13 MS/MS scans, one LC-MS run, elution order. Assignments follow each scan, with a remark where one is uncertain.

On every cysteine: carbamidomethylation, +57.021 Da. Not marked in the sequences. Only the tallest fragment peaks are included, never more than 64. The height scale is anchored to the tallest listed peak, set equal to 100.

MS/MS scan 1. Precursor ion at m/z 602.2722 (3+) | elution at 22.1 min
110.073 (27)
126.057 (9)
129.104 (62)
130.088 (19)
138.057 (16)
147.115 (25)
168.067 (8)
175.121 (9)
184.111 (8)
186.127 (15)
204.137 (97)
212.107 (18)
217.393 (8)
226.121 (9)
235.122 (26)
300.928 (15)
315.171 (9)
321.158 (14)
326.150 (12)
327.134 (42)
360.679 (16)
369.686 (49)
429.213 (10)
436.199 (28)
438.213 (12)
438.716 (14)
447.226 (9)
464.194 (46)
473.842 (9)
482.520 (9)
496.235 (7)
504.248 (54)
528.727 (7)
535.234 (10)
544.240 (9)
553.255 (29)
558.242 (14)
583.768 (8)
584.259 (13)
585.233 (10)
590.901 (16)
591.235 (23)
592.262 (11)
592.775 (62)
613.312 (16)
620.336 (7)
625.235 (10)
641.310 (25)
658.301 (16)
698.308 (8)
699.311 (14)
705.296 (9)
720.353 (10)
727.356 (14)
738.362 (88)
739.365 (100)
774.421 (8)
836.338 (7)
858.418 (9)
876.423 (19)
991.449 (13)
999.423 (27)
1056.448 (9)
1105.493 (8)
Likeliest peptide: KGEM[Oxidation]QDMQNNGN[Ammonia-loss]GQVR
Posterior probability: 0.35
Other contenders: none in contention
Marked peaks:
- y1+, 175.121
- y6+, 613.312
- y7+, 727.356
- b2+, 186.127
- b3+, 315.171
- b6+, 705.296
- b7+, 836.338

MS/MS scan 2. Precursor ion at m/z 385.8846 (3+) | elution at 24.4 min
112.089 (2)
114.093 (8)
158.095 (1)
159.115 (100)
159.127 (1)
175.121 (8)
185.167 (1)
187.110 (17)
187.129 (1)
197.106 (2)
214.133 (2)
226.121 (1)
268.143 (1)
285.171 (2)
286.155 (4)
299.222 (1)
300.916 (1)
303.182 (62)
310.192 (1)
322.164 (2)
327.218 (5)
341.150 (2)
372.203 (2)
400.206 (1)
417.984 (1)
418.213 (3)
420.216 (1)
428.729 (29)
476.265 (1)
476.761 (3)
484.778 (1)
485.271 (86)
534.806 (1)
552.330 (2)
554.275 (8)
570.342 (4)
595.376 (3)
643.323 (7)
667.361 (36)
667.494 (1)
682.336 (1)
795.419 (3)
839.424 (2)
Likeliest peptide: SVIGRPQN[Deamidated]QR
Posterior probability: 0.99
Other contenders: none in contention
Monoisotopic mass: 1154.6156 Da | Error: +14.1 ppm
Marked peaks:
- y1+, 175.121
- y2+, 303.182
- y3+, 418.213
- y5+, 643.323
- y5++, 322.164
- y7++, 428.729
- y8++, 485.271
- y9++, 534.806
- b2+, 187.110
- y1-NH3+, 158.095
- y2-H2O+, 285.171
- y2-NH3+, 286.155
- y7-NH3+, 839.424
- y7-NH3++, 420.216
- y8-NH3++, 476.761
- a2+, 159.115
- int. GR, 214.133
- int. PQ, 226.121
- int. IGR, 327.218
- int. PQN[Deamidated], 341.150
- imm(R-NH3), 112.089

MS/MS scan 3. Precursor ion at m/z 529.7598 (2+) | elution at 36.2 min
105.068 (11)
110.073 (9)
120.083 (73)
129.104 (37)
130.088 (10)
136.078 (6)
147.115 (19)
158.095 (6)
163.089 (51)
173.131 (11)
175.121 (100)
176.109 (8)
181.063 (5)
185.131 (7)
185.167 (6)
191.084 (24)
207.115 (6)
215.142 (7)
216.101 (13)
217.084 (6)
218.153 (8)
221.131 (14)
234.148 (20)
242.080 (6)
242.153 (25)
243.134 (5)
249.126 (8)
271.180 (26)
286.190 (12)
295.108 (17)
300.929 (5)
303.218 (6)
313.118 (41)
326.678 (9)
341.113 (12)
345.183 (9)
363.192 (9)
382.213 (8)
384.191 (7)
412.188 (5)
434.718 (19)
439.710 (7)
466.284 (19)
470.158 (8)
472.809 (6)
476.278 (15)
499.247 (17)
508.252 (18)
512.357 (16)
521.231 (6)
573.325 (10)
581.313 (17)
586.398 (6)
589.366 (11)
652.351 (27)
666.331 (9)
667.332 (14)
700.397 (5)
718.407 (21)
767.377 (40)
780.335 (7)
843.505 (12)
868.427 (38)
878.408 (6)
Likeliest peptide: DN[Ammonia-loss]GAEIIESK
Posterior probability: 0.35
Other contenders: none in contention
Marked peaks:
- y1+, 147.115
- y2+, 234.148
- y3+, 363.192
- y4+, 476.278
- y5+, 589.366
- y6+, 718.407
- b4+, 341.113
- b5+, 470.158
- y1-H2O+, 129.104
- y1-NH3+, 130.088
- y3-H2O+, 345.183
- y6-H2O+, 700.397
- a3+, 242.080
- a4+, 313.118

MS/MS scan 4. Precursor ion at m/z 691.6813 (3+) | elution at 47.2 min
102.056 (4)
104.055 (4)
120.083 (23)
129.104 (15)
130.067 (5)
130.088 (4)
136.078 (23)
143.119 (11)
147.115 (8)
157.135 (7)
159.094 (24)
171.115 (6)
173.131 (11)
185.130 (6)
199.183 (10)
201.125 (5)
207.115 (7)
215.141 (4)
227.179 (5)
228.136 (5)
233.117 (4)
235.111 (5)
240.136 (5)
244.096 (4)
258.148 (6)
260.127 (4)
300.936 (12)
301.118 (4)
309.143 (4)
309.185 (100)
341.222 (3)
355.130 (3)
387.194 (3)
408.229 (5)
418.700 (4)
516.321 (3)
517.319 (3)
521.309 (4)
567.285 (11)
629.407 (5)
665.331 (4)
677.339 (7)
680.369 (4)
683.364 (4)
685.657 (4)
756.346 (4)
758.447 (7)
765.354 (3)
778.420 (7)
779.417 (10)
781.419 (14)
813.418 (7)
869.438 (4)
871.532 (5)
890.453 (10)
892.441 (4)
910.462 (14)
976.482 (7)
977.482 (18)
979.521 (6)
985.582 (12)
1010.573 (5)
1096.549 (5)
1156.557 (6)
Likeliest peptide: LAEKEQNYWETLYQEK with an M+1 precursor
Posterior probability: 0.99
Other contenders: none in contention
Monoisotopic mass: 2070.9898 Da
Marked peaks:
- y1+, 147.115
- y4+, 567.285
- y5+, 680.369
- y6+, 781.419
- y7+, 910.462
- y8+, 1096.549
- b2+, 185.130
- b7+, 813.418
- b8+, 976.482
- y1-H2O+, 129.104
- y1-NH3+, 130.088
- y2-H2O+, 258.148
- y3-NH3+, 387.194
- a2+, 157.135
- imm(E), 102.056
- imm(Y), 136.078
- imm(W), 159.094
- b8+ M+1, 977.482

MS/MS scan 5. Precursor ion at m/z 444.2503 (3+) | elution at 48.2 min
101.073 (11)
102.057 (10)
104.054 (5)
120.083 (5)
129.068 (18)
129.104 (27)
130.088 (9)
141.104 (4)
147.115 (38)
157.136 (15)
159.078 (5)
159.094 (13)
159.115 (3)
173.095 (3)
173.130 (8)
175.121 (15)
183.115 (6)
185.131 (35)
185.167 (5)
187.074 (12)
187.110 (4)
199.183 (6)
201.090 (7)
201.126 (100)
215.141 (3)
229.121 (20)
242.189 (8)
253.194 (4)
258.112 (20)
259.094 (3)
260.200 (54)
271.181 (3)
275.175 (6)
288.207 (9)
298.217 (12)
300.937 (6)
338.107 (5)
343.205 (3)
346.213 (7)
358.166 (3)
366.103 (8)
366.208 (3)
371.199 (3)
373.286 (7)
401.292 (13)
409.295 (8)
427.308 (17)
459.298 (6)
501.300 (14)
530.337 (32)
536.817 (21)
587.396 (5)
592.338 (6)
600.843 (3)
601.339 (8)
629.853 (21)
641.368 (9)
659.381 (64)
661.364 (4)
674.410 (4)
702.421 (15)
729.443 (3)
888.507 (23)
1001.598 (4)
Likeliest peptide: AGEALWDKLAGAK with an M+1 precursor
Posterior probability: 0.99
Other contenders: none in contention
Monoisotopic mass: 1328.7089 Da
Marked peaks:
- y1+, 147.115
- y3+, 275.175
- y4+, 346.213
- y5+, 459.298
- y6+, 587.396
- y7+, 702.421
- y8+, 888.507
- y9+, 1001.598
- y9++, 501.300
- y10++, 536.817
- y11++, 601.339
- y12++, 629.853
- b2+, 129.068
- b3+, 258.112
- y1-H2O+, 129.104
- y1-NH3+, 130.088
- y2-NH3+, 201.126
- y7-NH3++, 343.205
- y11-H2O++, 592.338
- a2+, 101.073
- int. AL-CO, 157.136
- int. GE-CO, 159.078
- int. EA-CO, 173.095
- int. AL, 185.131
- int. GE, 187.074
- int. EA, 201.090
- int. KL, 242.189
- int. GEAL, 371.199
- imm(E), 102.057
- imm(W), 159.094

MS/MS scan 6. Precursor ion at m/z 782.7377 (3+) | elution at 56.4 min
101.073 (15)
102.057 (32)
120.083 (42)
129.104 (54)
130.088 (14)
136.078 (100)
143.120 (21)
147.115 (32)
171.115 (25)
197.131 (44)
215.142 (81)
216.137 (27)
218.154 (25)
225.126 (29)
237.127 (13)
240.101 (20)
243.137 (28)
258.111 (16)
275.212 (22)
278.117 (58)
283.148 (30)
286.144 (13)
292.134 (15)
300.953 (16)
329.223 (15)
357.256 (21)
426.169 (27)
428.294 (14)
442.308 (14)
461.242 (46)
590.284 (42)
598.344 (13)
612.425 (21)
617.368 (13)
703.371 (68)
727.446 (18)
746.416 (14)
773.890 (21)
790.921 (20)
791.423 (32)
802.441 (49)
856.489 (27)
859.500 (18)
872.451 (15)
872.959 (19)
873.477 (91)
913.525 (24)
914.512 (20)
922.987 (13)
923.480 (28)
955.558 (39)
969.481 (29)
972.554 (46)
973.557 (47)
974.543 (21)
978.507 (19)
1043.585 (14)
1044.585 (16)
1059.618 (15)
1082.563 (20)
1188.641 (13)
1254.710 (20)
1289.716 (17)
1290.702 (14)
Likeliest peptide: ELEQTYYQTESILENLDKK with an M+2 precursor
Posterior probability: 0.99
Other contenders: none in contention
Monoisotopic mass: 2343.1482 Da
Marked peaks:
- y1+, 147.115
- y2+, 275.212
- y5+, 617.368
- y6+, 746.416
- y7+, 859.500
- y9+, 1059.618
- y11+, 1289.716
- y13++, 790.921
- y14++, 872.451
- y15++, 922.987
- b2+, 243.137
- y1-H2O+, 129.104
- y1-NH3+, 130.088
- y8-NH3+, 955.558
- b2-H2O+, 225.126
- a1+, 102.057
- a2+, 215.142
- imm(Q), 101.073
- imm(Y), 136.078
- y13++ M+1, 791.423
- y14++ M+1, 872.959

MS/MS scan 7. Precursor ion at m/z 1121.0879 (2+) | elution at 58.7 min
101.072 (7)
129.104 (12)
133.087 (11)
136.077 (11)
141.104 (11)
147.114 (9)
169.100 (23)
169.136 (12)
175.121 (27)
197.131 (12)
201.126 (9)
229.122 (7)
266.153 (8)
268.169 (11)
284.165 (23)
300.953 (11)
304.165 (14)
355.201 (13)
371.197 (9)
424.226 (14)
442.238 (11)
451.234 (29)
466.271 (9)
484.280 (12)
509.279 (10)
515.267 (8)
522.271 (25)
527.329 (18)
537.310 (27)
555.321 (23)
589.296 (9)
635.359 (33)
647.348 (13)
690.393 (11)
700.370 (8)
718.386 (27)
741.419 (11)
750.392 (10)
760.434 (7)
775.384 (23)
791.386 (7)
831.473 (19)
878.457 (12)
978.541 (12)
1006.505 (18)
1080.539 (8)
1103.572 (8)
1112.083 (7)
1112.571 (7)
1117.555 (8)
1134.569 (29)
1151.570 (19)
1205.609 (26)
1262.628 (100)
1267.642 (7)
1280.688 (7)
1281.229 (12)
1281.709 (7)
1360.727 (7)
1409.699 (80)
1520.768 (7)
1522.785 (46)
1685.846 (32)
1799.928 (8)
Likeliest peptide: APVSSLYLFGAQQQDLAFER with an M+1 precursor
Posterior probability: 0.99
Other contenders: none in contention
Monoisotopic mass: 2239.1273 Da
Marked peaks:
- y1+, 175.121
- y2+, 304.165
- y3+, 451.234
- y4+, 522.271
- y5+, 635.359
- y6+, 750.392
- y7+, 878.457
- y8+, 1006.505
- y9+, 1134.569
- y10+, 1205.609
- y11+, 1262.628
- y12+, 1409.699
- y13+, 1522.785
- y14+, 1685.846
- b2+, 169.100
- b3+, 268.169
- b4+, 355.201
- b5+, 442.238
- b6+, 555.321
- b7+, 718.386
- b8+, 831.473
- b9+, 978.541
- b5-H2O+, 424.226
- b6-H2O+, 537.310
- b7-H2O+, 700.370
- a2+, 141.104
- a6+, 527.329
- a7+, 690.393
- parent-NH3++, 1112.083
- int. PV-CO, 169.136
- int. PV, 197.131
- int. SL, 201.126
- int. DL, 229.122
- int. PVS-H2O, 266.153
- int. PVS, 284.165
- int. PVSS, 371.197
- int. PVSSL, 484.280
- int. PVSSLY, 647.348
- imm(Q), 101.072
- imm(Y), 136.077

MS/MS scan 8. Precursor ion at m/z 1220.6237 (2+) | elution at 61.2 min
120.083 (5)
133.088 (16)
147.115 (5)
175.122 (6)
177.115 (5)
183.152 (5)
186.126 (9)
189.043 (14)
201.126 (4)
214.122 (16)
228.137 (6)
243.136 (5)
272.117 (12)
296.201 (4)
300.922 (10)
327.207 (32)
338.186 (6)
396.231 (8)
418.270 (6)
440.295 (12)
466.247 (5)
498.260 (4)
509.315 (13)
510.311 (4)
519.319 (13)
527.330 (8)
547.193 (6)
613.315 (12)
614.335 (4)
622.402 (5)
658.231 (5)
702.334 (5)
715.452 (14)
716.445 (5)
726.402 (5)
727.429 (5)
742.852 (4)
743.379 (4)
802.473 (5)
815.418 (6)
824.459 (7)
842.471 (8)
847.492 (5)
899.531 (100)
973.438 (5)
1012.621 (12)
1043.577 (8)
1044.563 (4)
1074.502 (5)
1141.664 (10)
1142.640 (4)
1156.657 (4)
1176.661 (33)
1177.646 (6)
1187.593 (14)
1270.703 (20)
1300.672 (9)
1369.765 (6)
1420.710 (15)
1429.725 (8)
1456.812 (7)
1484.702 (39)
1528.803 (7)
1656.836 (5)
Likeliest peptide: NVLLSLSDIPEM[Oxidation]QQEIFQYR with an M+1 precursor
Posterior probability: 0.85
Other contenders: none in contention
Monoisotopic mass: 2438.2152 Da
Marked peaks:
- y1+, 175.122
- y2+, 338.186
- y3+, 466.247
- y4+, 613.315
- y5+, 726.402
- y11+, 1484.702
- y11++, 742.852
- b2+, 214.122
- b3+, 327.207
- b4+, 440.295
- b5+, 527.330
- b8+, 842.471
- y11-CH4SO+, 1420.710
- b5-H2O+, 509.315
- b6-H2O+, 622.402
- b8-H2O+, 824.459
- a2+, 186.126
- imm(F), 120.083

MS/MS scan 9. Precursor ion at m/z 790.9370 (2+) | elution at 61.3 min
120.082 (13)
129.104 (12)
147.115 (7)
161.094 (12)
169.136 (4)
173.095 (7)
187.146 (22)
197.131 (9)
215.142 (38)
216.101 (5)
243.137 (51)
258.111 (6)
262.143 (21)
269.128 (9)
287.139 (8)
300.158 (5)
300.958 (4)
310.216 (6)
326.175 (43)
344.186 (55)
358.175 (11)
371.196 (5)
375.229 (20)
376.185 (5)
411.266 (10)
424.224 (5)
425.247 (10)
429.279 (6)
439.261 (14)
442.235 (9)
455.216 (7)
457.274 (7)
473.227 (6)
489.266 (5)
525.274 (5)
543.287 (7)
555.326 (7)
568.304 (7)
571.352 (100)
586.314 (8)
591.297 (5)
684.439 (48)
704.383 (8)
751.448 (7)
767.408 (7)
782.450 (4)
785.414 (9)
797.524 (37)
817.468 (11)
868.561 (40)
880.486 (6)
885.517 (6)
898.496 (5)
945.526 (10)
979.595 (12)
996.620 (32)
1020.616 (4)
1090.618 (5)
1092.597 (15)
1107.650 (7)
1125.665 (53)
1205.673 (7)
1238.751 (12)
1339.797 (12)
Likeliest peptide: SKNGGFLLGAFIGGTAA
Posterior probability: 0.90
Other contenders: none in contention
Monoisotopic mass: 1579.8358 Da | Error: +14.9 ppm | Peptide ends: one end was not made by the enzyme
Marked peaks:
- y2+, 161.094
- y3+, 262.143
- y5+, 376.185
- b6+, 591.297
- b7+, 704.383
- b8+, 817.468
- b10+, 945.526
- b11+, 1092.597
- b12+, 1205.673
- y5-H2O+, 358.175
- imm(F), 120.082

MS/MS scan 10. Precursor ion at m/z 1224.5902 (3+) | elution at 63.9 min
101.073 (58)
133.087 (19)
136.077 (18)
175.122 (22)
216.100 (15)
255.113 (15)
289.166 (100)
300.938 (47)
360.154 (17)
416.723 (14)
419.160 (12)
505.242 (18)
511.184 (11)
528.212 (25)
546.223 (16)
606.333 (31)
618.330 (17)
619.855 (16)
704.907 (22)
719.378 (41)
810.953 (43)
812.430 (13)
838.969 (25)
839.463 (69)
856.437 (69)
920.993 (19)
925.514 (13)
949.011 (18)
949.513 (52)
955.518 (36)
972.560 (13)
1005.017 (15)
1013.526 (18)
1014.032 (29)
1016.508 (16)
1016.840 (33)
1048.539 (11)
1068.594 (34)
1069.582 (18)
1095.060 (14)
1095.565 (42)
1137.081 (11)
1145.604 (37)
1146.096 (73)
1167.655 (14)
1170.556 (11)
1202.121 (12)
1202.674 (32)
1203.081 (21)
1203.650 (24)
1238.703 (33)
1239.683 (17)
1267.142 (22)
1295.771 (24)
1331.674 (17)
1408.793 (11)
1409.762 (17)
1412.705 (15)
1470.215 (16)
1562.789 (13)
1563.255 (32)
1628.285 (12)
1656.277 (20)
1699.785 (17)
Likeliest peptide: GSQSGEGENYEEITYEGYGPN[Deamidated]GIAVLVHTLTDNR with an M+1 precursor
Posterior probability: 0.90
Other contenders: none in contention
Monoisotopic mass: 3669.6707 Da
Marked peaks:
- y1+, 175.122
- y2+, 289.166
- y4+, 505.242
- y5+, 618.330
- y6+, 719.378
- y7+, 856.437
- y8+, 955.518
- y9+, 1068.594
- y10+, 1167.655
- y11+, 1238.703
- y11++, 619.855
- y13+, 1408.793
- y13++, 704.907
- y15++, 810.953
- y16++, 839.463
- y17++, 920.993
- y18++, 949.513
- y19++, 1014.032
- y20++, 1095.565
- y21++, 1146.096
- y23++, 1267.142
- y24++, 1331.674
- y26++, 1470.215
- y28++, 1563.255
- y30++, 1656.277
- y31++, 1699.785
- b4+, 360.154
- b6+, 546.223
- y19-H2O++, 1005.017
- y21-H2O++, 1137.081
- b3-H2O+, 255.113
- b6-H2O+, 528.212
- int. SQ, 216.100
- imm(Q), 101.073
- imm(Y), 136.077

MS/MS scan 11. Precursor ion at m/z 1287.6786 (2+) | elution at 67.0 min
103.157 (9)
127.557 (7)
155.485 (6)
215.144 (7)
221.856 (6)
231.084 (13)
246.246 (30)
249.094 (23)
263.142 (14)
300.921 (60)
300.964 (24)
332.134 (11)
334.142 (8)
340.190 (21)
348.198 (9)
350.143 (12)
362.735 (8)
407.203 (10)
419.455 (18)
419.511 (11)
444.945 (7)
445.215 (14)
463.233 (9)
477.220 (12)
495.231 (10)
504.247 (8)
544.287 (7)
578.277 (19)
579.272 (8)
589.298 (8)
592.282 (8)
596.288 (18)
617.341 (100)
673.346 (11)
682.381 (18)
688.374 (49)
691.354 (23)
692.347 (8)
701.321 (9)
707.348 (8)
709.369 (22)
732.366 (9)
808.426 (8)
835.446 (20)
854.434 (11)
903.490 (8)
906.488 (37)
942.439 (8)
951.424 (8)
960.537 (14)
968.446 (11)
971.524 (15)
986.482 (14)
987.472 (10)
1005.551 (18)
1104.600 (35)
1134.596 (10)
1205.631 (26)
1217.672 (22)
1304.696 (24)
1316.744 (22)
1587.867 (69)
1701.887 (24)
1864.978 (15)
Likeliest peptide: FVTM[Oxidation]TLYNPSVVAEVAFAPIEMK with an M+1 precursor
Posterior probability: 0.99
Other contenders: none in contention
Monoisotopic mass: 2572.2957 Da
Marked peaks:
- y3+, 407.203
- y5+, 617.341
- y6+, 688.374
- y7+, 835.446
- y8+, 906.488
- y9+, 1005.551
- y10+, 1134.596
- y11+, 1205.631
- y12+, 1304.696
- y15+, 1587.867
- y16+, 1701.887
- y17+, 1864.978
- b3+, 348.198
- b4+, 495.231
- b5+, 596.288
- b6+, 709.369
- b8+, 986.482
- b4-H2O+, 477.220
- b5-H2O+, 578.277
- b6-H2O+, 691.354
- b7-H2O+, 854.434
- b8-H2O+, 968.446
- int. TM[Oxidation]-H2O, 231.084
- int. TM[Oxidation], 249.094
- int. TM[Oxidation]T-H2O, 332.134
- int. PIE, 340.190
- int. TM[Oxidation]T, 350.143

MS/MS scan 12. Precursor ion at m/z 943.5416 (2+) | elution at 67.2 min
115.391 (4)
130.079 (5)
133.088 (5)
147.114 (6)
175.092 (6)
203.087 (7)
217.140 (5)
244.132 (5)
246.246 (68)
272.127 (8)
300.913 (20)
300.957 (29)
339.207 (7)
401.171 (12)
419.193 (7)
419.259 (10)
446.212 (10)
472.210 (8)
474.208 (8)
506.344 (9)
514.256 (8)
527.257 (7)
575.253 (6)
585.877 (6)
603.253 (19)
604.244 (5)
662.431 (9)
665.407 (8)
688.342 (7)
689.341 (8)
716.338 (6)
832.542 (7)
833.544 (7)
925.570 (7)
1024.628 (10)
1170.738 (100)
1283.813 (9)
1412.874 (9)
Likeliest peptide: MAN[Deamidated]GVEIPQLGLGVFLVK
Posterior probability: 0.85
Other contenders: none in contention
Monoisotopic mass: 1885.0383 Da | Error: +16.1 ppm
Marked peaks:
- y1+, 147.114
- y4+, 506.344
- y6+, 662.431
- y8+, 832.542
- y11+, 1170.738
- y11++, 585.877
- y12+, 1283.813
- y13+, 1412.874
- b2+, 203.087
- b5+, 474.208
- b6+, 603.253
- b7+, 716.338
- a2+, 175.092
- a5+, 446.212
- a6+, 575.253
- a7+, 688.342
- int. N[Deamidated]GV, 272.127
- int. IPQ, 339.207
- int. N[Deamidated]GVE, 401.171
- y8+ M+1, 833.544

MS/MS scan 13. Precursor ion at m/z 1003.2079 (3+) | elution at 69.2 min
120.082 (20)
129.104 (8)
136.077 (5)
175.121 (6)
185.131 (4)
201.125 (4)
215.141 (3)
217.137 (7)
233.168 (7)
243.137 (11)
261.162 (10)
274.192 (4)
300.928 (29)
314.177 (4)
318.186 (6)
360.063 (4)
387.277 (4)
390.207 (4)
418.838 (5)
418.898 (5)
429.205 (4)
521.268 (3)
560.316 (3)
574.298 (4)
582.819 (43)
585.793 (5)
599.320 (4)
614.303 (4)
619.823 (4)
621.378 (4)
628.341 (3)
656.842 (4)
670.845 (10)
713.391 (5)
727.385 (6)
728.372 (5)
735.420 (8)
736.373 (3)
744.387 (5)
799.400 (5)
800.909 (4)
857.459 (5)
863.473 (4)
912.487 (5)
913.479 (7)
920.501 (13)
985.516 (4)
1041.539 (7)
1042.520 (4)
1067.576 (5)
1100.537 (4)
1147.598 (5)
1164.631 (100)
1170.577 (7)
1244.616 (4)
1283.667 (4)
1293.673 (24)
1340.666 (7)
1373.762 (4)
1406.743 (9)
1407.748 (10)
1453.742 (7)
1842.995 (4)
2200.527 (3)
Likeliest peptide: IKENNEALEEIGLFLEPFGQNSFLVR with an M+1 precursor
Posterior probability: 0.99
Other contenders: none in contention
Monoisotopic mass: 3005.5498 Da
Marked peaks:
- y1+, 175.121
- y2+, 274.192
- y3+, 387.277
- y5+, 621.378
- y6+, 735.420
- y7+, 863.473
- y8+, 920.501
- y9+, 1067.576
- y10+, 1164.631
- y10++, 582.819
- y11+, 1293.673
- y12+, 1406.743
- b4++, 243.137
- b5+, 599.320
- b6+, 728.372
- b7+, 799.400
- b8+, 912.487
- b9+, 1041.539
- b9++, 521.268
- b10+, 1170.577
- b10++, 585.793
- b11+, 1283.667
- b12+, 1340.666
- b12++, 670.845
- b13+, 1453.742
- b13++, 727.385
- b14++, 800.909
- b15++, 857.459
- b16+, 1842.995
- y10-NH3+, 1147.598
- y10-NH3++, 574.298
- b16-NH3++, 913.479
- b25-H2O++, 1407.748
- int. AL, 185.131
- int. LF-CO, 233.168
- int. LF, 261.162
- int. GLF, 318.186
- int. FLE, 390.207
- int. EEIG, 429.205
- imm(F), 120.082

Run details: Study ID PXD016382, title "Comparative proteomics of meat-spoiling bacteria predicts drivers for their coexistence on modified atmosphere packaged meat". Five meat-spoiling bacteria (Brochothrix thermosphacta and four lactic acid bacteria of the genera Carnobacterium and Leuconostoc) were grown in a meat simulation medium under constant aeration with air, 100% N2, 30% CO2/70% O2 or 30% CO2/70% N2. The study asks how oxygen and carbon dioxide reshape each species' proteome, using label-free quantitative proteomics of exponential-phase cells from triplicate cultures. The proteins were cleaved with trypsin. Precursors were fragmented using HCD; instrument: Q Exactive HF-X.